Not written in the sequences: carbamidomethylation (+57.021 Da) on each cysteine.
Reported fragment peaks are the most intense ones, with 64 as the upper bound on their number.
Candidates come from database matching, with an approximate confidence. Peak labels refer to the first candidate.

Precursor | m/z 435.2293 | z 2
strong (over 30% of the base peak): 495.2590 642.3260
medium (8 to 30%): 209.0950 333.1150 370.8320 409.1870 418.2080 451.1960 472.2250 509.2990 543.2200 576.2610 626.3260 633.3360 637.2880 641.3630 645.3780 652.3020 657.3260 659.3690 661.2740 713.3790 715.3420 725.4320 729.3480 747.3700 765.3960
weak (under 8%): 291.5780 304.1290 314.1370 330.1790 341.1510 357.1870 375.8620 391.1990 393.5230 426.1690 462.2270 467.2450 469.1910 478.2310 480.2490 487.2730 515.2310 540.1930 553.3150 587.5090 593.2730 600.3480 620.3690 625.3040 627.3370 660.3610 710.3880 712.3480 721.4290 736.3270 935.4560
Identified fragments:
y4 495.2590
y5 +F 642.3260
b4 462.2270
y3-NH3 391.1990
y4-NH3 478.2310
y5-NH3 625.3040
b3-H2O 357.1870
Best hit: NLFSNFK
Match probability: 0.85
Modifications: none; Precursor mass error: -0.3 ppm; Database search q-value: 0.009; Species: Flavobacterium johnsoniae

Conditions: Species: Flavobacterium johnsoniae. The proteins underwent trypsin digestion. Acquisition instrument: timsTOF Pro.